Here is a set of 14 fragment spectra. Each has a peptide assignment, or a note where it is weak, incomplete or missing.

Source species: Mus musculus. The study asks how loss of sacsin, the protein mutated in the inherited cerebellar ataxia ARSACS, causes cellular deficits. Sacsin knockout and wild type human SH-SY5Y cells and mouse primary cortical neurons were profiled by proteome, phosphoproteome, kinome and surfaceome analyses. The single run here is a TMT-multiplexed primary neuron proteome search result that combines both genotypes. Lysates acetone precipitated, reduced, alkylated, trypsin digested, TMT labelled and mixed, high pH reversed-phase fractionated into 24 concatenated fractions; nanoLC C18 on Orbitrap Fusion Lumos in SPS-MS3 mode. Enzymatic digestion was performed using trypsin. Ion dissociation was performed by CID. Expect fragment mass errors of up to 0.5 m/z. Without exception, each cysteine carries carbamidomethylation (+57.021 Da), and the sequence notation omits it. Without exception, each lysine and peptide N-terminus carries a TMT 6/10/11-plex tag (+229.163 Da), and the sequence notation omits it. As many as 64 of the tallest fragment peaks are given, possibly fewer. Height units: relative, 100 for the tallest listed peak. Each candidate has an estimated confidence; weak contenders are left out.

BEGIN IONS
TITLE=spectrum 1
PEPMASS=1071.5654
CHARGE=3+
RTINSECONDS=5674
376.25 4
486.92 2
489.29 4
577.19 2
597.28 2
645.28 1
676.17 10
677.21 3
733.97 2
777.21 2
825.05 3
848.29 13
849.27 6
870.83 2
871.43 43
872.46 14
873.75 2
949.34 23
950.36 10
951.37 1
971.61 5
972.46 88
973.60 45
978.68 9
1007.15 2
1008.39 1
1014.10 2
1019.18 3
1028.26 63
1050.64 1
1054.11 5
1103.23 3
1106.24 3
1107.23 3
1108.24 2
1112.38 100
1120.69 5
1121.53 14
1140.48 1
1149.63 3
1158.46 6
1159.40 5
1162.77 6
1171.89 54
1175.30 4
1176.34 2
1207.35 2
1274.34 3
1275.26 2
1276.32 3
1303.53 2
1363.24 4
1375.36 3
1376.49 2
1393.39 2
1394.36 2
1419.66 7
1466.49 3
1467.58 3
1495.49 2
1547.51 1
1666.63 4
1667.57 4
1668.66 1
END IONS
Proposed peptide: EFAVTATPEQYSLCEVSVTPEGVIK
Confidence: almost certain, 99%
Other candidates: nothing close
Modified residues: only the fixed ones
Chemical formula: C138[13C]8H232N30[15N]2O46S
Share of listed intensity explained: 85%
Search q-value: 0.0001
Protein: Rap guanine nucleotide exchange factor 2 (Rapgef2, Q8CHG7)
Observed mass: 3211.674 Da
Assignments:
376.25,y1
489.29,y2
577.19,b3
645.28,y4
676.17,b4
677.21,b4 isotope
848.29,b6
849.27,b6 isotope
871.43,y6
872.46,y6 isotope
949.34,b7
950.36,b7 isotope
972.46,y7
973.60,y7 isotope
978.68,b15(2+)
1028.26,b16(2+)
1112.38,b18-H2O(2+)
1121.53,b18(2+)
1158.46,y9
1159.40,y9 isotope
1171.89,b19(2+)
1175.30,b9
1176.34,b9 isotope
1303.53,b10
1466.49,b11
1467.58,b11 isotope
1666.63,b13
1667.57,b13 isotope

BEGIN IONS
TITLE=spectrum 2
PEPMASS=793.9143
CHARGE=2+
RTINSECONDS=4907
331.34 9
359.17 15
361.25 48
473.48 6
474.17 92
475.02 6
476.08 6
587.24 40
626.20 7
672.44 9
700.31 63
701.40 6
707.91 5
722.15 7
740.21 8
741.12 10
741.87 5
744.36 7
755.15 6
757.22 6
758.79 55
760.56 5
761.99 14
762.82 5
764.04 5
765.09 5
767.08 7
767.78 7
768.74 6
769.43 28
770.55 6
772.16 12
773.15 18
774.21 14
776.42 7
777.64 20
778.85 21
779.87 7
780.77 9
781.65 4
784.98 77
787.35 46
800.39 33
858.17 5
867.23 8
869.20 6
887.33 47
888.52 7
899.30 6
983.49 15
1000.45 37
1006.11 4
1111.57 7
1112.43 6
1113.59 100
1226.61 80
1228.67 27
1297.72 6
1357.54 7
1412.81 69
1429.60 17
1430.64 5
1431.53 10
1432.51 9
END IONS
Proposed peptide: EDLLSPVQDADR
Confidence: almost certain, 99%
Other candidates: nothing close
Modified residues: only the fixed ones
Chemical formula: C64[13C]4H112N17[15N]O25
Share of listed intensity explained: 70%
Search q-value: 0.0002
Protein: SLIT and NTRK-like protein 5 (Slitrk5, Q810B7)
Observed mass: 1585.814 Da
Assignments:
359.17,b1
361.25,y3
474.17,b2
475.02,b2 isotope
587.24,b3
672.44,a4
700.31,b4
701.40,b4 isotope
769.43,b5-H2O
770.55,b5-H2O isotope
784.98,precursor-H2O(2+)
787.35,b5
800.39,y7
887.33,y8
888.52,y8 isotope
983.49,b7
1000.45,y9
1111.57,b8
1112.43,b8 isotope
1113.59,y10
1226.61,b9
1228.67,y11
1297.72,b10
1412.81,b11

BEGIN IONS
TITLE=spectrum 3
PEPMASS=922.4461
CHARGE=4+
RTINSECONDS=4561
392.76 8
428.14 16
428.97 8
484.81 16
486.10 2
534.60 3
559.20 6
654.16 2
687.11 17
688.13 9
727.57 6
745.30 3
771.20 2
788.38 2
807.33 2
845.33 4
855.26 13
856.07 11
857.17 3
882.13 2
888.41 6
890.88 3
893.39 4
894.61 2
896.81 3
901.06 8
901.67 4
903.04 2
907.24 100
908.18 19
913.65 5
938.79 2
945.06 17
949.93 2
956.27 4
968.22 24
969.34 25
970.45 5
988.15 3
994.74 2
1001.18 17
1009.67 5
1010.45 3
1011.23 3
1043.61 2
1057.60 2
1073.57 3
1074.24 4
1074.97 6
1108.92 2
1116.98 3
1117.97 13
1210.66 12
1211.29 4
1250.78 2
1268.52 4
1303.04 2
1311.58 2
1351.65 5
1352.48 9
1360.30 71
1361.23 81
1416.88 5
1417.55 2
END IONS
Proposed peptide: SIEQPALPSDWSEQNSAFFQQPSHGGNLETR
Confidence: almost certain, 99%
Other candidates: nothing close
Modified residues: only the fixed ones
Chemical formula: C158[13C]4H241N44[15N]O54
Share of listed intensity explained: 52%
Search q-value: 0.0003
Protein: Glutamate receptor-interacting protein 1 (Grip1, Q925T6)
Observed mass: 3685.755 Da
Assignments:
428.14,b6(2+)
484.81,b7(2+)
559.20,b3
687.11,b4
688.13,b4 isotope
855.26,b6
888.41,y16(2+)
901.06,y24-H2O(3+)
907.24,y24(3+)
945.06,y17(2+) or y25(3+)
956.27,b15(2+)
968.22,b7
1117.97,y20(2+) or y30-H2O(3+)
1210.66,y21(2+)
1360.30,y24(2+)

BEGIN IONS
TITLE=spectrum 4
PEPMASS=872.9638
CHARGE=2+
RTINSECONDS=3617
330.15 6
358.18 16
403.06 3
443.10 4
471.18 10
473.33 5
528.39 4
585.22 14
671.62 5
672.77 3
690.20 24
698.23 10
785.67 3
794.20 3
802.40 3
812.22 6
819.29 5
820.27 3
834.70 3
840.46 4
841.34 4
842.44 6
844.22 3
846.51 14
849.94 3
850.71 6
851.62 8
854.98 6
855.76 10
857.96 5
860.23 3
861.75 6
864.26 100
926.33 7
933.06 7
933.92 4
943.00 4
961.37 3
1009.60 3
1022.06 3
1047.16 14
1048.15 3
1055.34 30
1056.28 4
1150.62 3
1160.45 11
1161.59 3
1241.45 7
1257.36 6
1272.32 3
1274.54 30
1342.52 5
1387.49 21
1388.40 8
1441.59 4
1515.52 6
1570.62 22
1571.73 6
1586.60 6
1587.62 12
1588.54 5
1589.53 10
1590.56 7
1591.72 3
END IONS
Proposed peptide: QINLNNEWTVER
Confidence: almost certain, 99%
Other candidates: nothing close
Modified residues: only the fixed ones
Chemical formula: C73[13C]4H122N21[15N]O24
Share of listed intensity explained: 68%
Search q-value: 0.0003
Protein: Volume-regulated anion channel subunit LRRC8B (Lrrc8b, Q5DU41)
Observed mass: 1743.913 Da
Assignments:
330.15,a1
358.18,b1
403.06,y3
443.10,a2
471.18,b2
585.22,b3
690.20,y5
698.23,b4
794.20,b5-H2O
812.22,b5
819.29,y6
820.27,y6 isotope
864.26,precursor-H2O(2+)
926.33,b6
1047.16,y8
1048.15,y8 isotope
1055.34,b7
1056.28,b7 isotope
1160.45,y9
1161.59,y9 isotope
1241.45,b8
1257.36,y10-NH3
1274.54,y10
1342.52,b9
1387.49,y11
1388.40,y11 isotope
1441.59,b10
1570.62,b11
1571.73,b11 isotope

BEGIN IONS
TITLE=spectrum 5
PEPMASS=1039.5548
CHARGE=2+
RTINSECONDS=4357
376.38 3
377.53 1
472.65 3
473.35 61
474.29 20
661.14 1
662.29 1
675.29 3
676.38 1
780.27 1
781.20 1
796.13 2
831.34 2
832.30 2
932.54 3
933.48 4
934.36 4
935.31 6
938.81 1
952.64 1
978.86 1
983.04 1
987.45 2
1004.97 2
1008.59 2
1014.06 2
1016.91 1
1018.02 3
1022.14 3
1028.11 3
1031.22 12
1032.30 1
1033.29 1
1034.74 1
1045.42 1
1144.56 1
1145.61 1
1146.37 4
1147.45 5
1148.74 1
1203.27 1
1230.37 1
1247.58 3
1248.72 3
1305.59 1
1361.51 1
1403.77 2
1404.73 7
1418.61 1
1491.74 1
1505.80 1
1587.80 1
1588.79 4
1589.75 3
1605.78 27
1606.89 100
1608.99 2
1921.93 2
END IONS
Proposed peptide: NETSGSEVLTGVSDPK
Confidence: almost certain, 99%
Other candidates: nothing close
Modified residues: only the fixed ones
Chemical formula: C82[13C]8H150N20[15N]2O33
Share of listed intensity explained: 34%
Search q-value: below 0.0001
Protein: Gamma-aminobutyric acid receptor subunit beta-1 (Gabrb1, P50571)
Observed mass: 2077.095 Da
Assignments:
376.38,y1
473.35,y2 or b2
675.29,y4
676.38,y4 isotope
932.54,y7
934.36,b7
1146.37,b9
1247.58,b10
1248.72,b10 isotope
1403.77,b12
1605.78,y14 or b14

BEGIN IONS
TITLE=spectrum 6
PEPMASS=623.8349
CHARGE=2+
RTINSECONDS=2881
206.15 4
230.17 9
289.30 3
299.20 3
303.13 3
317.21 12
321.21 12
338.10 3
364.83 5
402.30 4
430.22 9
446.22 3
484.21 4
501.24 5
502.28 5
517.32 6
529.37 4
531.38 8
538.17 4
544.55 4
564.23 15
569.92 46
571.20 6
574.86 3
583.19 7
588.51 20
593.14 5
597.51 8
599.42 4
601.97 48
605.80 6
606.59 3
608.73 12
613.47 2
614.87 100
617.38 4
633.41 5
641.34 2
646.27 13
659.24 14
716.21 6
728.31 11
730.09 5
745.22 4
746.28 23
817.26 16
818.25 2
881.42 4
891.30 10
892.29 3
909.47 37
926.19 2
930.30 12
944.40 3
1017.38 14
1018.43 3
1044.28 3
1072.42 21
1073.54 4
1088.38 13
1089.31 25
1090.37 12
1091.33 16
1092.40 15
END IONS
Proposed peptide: SITQSYYR
Confidence: almost certain, 99%
Other candidates: nothing close
Modified residues: only the fixed ones
Chemical formula: C53[13C]4H88N13[15N]O17
Share of listed intensity explained: 45%
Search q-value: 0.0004
Protein: Ras-related protein Rab-30 (Rab30, Q923S9)
Observed mass: 1245.655 Da
Assignments:
317.21,b1
338.10,y2
402.30,a2
430.22,b2
484.21,y3-NH3
501.24,y3
531.38,b3
571.20,y4-NH3
614.87,precursor-H2O(2+)
641.34,b4-H2O
659.24,b4
716.21,y5
728.31,b5-H2O
746.28,b5
817.26,y6
818.25,y6 isotope
881.42,a6
891.30,b6-H2O
909.47,b6
930.30,y7
1072.42,b7
1073.54,b7 isotope

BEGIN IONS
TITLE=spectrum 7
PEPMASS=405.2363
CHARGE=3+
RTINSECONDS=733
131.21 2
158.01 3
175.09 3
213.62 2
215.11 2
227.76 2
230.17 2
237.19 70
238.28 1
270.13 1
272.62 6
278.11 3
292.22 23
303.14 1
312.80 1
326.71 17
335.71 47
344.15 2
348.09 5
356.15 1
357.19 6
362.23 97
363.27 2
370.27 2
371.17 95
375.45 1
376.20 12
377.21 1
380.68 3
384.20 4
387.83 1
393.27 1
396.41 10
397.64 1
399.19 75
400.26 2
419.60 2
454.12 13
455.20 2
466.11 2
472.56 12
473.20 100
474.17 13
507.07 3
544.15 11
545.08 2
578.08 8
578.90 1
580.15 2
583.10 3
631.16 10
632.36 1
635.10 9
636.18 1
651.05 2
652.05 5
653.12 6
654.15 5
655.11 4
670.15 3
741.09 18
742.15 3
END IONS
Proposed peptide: SHESAPK
Confidence: almost certain, 99%
Other candidates: nothing close
Modified residues: only the fixed ones
Chemical formula: C47[13C]8H90N12[15N]2O16
Share of listed intensity explained: 83%
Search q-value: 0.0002
Protein: Phosphatidylinositol 5-phosphate 4-kinase type-2 beta (Pip4k2b, Q80XI4)
Observed mass: 1212.687 Da
Assignments:
237.19,y2(2+)
272.62,y3(2+)
292.22,b3(2+)
326.71,b4-H2O(2+)
335.71,b4(2+)
362.23,b5-H2O(2+)
371.17,b5(2+)
376.20,y1
377.21,y1 isotope
380.68,y5(2+)
399.19,precursor-H2O(3+)
454.12,b2
473.20,y2
474.17,y2 isotope
544.15,y3
545.08,y3 isotope
583.10,b3
631.16,y4
670.15,b4
741.09,b5
742.15,b5 isotope

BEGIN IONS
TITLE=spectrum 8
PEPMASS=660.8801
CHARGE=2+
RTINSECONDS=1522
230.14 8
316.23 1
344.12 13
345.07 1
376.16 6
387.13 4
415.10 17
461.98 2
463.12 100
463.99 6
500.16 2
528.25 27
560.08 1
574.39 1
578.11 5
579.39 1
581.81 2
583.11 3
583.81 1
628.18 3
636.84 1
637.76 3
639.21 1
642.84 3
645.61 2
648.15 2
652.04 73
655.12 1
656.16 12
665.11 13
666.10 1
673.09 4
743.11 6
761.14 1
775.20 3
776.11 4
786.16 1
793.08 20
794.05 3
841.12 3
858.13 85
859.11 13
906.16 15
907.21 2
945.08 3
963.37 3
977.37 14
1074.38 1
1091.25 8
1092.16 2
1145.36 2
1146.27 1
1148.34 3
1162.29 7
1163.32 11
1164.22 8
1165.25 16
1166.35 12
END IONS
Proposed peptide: NALQSDSK
Confidence: almost certain, 99%
Other candidates: nothing close
Modified residues: only the fixed ones
Chemical formula: C50[13C]8H99N13[15N]2O19
Share of listed intensity explained: 79%
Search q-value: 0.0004
Protein: Dystonin (Dst, Q91ZU6)
Observed mass: 1319.746 Da
Assignments:
344.12,b1
376.16,y1
387.13,a2
415.10,b2
463.12,y2
463.99,y2 isotope
528.25,b3
578.11,y3
628.18,a4
652.04,precursor-H2O(2+)
656.16,b4
665.11,y4
666.10,y4 isotope
743.11,b5
775.20,y5-H2O
776.11,y5-NH3
793.08,y5
794.05,y5 isotope
841.12,b6-NH3
858.13,b6
859.11,b6 isotope
906.16,y6
907.21,y6 isotope
945.08,b7
977.37,y7

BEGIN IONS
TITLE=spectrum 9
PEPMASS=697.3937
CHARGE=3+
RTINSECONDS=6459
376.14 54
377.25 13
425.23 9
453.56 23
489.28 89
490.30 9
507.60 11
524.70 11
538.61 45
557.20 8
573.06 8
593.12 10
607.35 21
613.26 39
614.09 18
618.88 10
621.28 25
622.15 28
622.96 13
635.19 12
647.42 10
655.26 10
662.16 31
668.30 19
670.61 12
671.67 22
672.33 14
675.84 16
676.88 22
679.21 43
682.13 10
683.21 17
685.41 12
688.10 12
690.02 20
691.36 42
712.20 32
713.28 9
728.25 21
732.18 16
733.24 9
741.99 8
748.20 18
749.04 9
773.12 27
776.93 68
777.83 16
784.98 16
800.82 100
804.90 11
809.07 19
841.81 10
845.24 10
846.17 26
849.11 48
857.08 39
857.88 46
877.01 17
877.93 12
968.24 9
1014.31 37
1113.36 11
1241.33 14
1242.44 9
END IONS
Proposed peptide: AAVAAVHGAVHELLEFAR
Confidence: almost certain, 99%
Other candidates: nothing close
Modified residues: only the fixed ones
Chemical formula: C92[13C]4H153N26[15N]O25
Share of listed intensity explained: 43%
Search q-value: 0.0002
Protein: Breast cancer anti-estrogen resistance protein 1 (Bcar1, Q61140)
Observed mass: 2089.159 Da
Assignments:
425.23,b7(2+)
453.56,b8(2+)
489.28,b9(2+)
507.60,y8(2+)
538.61,b10(2+)
557.20,y9(2+)
593.12,y10(2+)
607.35,b11(2+)
613.26,b5
614.09,b5 isotope
621.28,y11(2+)
635.19,y5
671.67,b12(2+)
690.02,y12(2+)
691.36,precursor-H2O(3+)
712.20,b6
713.28,b6 isotope
728.25,b13(2+)
748.20,y6
749.04,y6 isotope
784.98,b14(2+)
849.11,b15(2+) or b7
1014.31,y8
1113.36,y9
1241.33,y11
1242.44,y11 isotope

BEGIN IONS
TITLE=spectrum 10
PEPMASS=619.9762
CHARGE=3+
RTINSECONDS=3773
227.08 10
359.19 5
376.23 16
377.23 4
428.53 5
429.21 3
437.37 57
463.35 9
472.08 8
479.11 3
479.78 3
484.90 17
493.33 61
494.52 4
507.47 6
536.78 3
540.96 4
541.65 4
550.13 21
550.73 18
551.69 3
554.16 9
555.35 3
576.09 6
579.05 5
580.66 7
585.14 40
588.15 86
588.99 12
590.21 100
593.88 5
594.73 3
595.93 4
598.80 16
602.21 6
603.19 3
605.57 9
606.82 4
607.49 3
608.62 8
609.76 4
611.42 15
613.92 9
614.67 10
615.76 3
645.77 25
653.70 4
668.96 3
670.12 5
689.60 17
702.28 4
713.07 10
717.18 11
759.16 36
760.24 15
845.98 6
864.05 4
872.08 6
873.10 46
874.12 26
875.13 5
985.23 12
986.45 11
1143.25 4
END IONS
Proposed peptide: TSGGINPEPCPICAR
Confidence: about even, 60%
Other candidates: nothing close
Observed mass: 1856.907 Da
Assignments:
437.37,y7(2+)
493.33,b8(2+)
550.13,y9(2+)
613.92,precursor-H2O(3+)
670.12,b11(2+)
759.16,b6
760.24,b6 isotope
873.10,y7
874.12,y7 isotope
985.23,b8

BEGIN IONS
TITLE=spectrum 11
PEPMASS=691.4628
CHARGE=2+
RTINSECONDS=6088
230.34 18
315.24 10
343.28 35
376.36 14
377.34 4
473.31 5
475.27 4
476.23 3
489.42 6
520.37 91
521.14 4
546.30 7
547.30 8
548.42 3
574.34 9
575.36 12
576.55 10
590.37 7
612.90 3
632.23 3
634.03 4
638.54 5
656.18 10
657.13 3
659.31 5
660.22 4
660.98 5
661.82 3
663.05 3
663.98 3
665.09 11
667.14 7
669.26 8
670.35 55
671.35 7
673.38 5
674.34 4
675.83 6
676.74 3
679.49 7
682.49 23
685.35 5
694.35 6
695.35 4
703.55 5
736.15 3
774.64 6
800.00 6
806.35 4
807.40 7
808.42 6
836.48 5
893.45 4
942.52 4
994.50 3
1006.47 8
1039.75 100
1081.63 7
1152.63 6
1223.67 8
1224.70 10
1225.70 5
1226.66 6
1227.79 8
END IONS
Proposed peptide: LPPAALTLK
Confidence: almost certain, 99%
Other candidates: nothing close
Modified residues: only the fixed ones
Chemical formula: C60[13C]8H118N12[15N]2O15
Share of listed intensity explained: 44%
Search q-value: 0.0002
Protein: LYR motif-containing protein 2 (Lyrm2, Q8R033)
Observed mass: 1380.911 Da
Assignments:
315.24,a1
343.28,b1
376.36,y1
377.34,y1 isotope
489.42,y2
520.37,y8(2+)
679.49,b5
682.49,precursor-H2O(2+)
703.55,y4
1039.75,y8

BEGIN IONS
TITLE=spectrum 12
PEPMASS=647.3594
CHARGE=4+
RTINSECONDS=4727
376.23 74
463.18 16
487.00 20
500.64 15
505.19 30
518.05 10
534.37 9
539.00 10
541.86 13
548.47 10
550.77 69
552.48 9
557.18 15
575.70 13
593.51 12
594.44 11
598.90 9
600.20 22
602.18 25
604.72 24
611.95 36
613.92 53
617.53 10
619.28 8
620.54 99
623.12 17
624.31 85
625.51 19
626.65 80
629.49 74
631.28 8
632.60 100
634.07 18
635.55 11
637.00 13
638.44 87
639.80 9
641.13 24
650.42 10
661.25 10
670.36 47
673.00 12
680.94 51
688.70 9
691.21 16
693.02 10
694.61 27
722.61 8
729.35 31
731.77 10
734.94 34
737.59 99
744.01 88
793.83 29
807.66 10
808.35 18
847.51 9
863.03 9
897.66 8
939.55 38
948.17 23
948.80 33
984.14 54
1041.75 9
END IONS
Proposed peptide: VSALEDQQFLIIHATADEK
Confidence: almost certain, 99%
Other candidates: nothing close
Modified residues: only the fixed ones
Chemical formula: C110[13C]8H190N26[15N]2O36
Share of listed intensity explained: 44%
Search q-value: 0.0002
Protein: A-type potassium channel modulatory protein DPP6 (Dpp6, Q9Z218)
Observed mass: 2585.408 Da
Assignments:
376.23,y1
505.19,y2
600.20,b4
613.92,y9(2+)
620.54,y3
624.31,b9(2+)
670.36,y10(2+)
680.94,b10(2+)
691.21,y4
729.35,b5
737.59,b11(2+)
744.01,y11(2+)
793.83,b12(2+)
948.80,b15(2+)
984.14,b16(2+)
1041.75,b17(2+) or y16-H2O(2+)

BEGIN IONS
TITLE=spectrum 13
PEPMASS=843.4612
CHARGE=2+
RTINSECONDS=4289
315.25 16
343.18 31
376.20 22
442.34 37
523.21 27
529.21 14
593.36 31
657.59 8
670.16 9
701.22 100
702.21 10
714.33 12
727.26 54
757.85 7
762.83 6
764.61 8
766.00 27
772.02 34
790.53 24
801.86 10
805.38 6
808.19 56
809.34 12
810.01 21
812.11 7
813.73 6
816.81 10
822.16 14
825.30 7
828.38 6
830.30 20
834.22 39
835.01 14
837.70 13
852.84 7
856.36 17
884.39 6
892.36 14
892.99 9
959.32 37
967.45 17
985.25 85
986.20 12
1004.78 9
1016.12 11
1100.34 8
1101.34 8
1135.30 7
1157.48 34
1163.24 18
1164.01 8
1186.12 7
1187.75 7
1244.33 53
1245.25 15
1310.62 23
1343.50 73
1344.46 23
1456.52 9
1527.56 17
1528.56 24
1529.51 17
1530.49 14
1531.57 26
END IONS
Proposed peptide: IVSGDEEGFFK
Confidence: almost certain, 99%
Other candidates: nothing close
Modified residues: only the fixed ones
Chemical formula: C72[13C]8H122N14[15N]2O23
Share of listed intensity explained: 60%
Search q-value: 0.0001
Protein: Protocadherin Fat 3 (Fat3, Q8BNA6)
Observed mass: 1684.908 Da
Assignments:
315.25,a1
343.18,b1
376.20,y1
442.34,b2
523.21,y2
529.21,b3
670.16,y3
701.22,b5
702.21,b5 isotope
727.26,y4
812.11,b6-H2O
830.30,b6
834.22,precursor-H2O(2+)
856.36,y5
959.32,b7
967.45,y6-H2O
985.25,y6
986.20,y6 isotope
1100.34,y7
1157.48,y8
1163.24,b9
1244.33,y9
1245.25,y9 isotope
1310.62,b10
1343.50,y10
1344.46,y10 isotope

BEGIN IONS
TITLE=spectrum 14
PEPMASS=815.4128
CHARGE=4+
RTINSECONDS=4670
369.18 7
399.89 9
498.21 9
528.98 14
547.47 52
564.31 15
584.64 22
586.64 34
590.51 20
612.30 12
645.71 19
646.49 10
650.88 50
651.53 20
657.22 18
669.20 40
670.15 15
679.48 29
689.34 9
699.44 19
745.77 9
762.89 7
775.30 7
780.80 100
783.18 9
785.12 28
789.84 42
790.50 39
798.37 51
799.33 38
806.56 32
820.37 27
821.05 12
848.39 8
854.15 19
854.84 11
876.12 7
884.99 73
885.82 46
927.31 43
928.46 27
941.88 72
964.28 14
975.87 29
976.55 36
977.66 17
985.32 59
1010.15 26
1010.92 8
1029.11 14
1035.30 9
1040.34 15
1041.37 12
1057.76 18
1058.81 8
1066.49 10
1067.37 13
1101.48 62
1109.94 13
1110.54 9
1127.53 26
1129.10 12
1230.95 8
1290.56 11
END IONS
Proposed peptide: VIAADKDEGPNAELSYSIEEGNEHGR
Confidence: almost certain, 99%
Other candidates: nothing close
Modified residues: only the fixed ones
Chemical formula: C133[13C]8H222N36[15N]2O50
Share of listed intensity explained: 50%
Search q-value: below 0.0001
Protein: FAT atypical cadherin 1 (Fat1, A0A1L1SQU7)
Observed mass: 3257.622 Da
Assignments:
369.18,y3
399.89,y7(2+)
498.21,y4
528.98,b6(2+)
564.31,y10(2+) or y15(3+)
586.64,b7(2+)
612.30,y5
650.88,b8(2+)
669.20,y6
670.15,y6 isotope
679.48,b9(2+)
689.34,y12(2+)
699.44,b5
745.77,y13(2+)
785.12,b11(2+)
798.37,y7
876.12,b13-H2O(2+)
884.99,b13(2+)
927.31,y8
928.46,y8 isotope
941.88,b14(2+)
985.32,b15(2+)
1010.15,b24(3+)
1029.11,b25(3+)
1040.34,y9
1041.37,y9 isotope
1057.76,b16-H2O(2+)
1066.49,b16(2+)
1110.54,y10-NH3 or b17(2+)
1127.53,y10
1230.95,b19(2+)
1290.56,y11